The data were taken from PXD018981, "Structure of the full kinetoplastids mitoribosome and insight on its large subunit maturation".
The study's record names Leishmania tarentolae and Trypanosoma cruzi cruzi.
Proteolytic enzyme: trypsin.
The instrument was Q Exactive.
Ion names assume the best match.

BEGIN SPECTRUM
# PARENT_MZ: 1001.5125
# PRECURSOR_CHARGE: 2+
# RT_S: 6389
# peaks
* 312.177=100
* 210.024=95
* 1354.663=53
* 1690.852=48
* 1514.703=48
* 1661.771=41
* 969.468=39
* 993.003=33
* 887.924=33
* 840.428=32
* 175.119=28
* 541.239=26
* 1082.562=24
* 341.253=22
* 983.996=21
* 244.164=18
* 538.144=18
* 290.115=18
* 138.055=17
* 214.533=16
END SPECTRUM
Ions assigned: 175.119 -> y1 +R, 312.177 -> y2 +H, 541.239 -> y4 +ND, 840.428 -> y7 +SIV, 969.468 -> y8 +E, 1082.562 -> y9 +I, 1354.663 -> y12 +SGQ, 1514.703 -> y13 +C(cam), 1661.771 -> y14 +F, 887.924 -> y15²⁺ +L, 341.253 -> b3 +KVL, 1690.852 -> b15, 993.003 -> precursor-NH3²⁺
Proposed peptide: KVLFC(cam)SGQIESIVNDHR
Posterior probability: 0.99
Formula: C86H140N26O27S
Intensity explained: 72%
Bonds covered: 10 of 16
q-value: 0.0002